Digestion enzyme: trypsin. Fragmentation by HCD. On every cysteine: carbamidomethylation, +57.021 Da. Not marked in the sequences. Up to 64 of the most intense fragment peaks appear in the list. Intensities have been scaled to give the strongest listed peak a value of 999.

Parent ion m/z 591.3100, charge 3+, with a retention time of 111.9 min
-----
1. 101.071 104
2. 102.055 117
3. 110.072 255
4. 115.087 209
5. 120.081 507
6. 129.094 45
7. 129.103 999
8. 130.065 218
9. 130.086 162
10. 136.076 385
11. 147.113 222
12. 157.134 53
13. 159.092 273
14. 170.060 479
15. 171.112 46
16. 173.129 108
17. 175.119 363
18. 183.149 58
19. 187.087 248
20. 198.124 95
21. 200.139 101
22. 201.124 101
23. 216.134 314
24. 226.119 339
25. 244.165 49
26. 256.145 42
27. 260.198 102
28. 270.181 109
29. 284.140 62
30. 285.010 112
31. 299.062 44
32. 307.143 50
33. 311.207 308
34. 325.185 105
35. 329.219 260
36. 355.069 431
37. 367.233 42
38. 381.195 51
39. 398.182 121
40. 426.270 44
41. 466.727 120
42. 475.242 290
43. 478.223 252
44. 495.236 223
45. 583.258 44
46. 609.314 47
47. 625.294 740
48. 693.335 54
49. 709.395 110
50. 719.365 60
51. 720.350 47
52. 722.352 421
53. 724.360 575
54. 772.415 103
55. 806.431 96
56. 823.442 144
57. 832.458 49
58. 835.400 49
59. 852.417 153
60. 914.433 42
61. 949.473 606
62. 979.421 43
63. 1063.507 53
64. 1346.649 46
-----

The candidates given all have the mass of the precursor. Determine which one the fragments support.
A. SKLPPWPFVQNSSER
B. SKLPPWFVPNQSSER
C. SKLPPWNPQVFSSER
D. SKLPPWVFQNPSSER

Candidate C.

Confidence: confident
Interpreted peaks:
- y5, 625.294
- y8, 949.473
- y6, 724.360
- immonium F, 120.081
- y12²⁺, 722.352
- y1, 175.119
- internal-PQ, 226.119
- b2, 216.134
- b3-H2O, 311.207
- y8²⁺, 475.242
- immonium W, 159.092
- b3, 329.219
- y4, 478.223
- internal-PPWN, 495.236
- y7, 852.417
- b7, 823.442
- internal-PWN, 398.182
- y8-NH3²⁺, 466.727
- immonium E, 102.055
- b6, 709.395
- internal-PQV, 325.185
- immonium Q, 101.071
- b2-H2O, 198.124
- internal-PW, 284.140
- y9, 1063.507
- y7-NH3, 835.400
- y11, 1346.649
- b4, 426.270
- internal-PW-CO, 256.145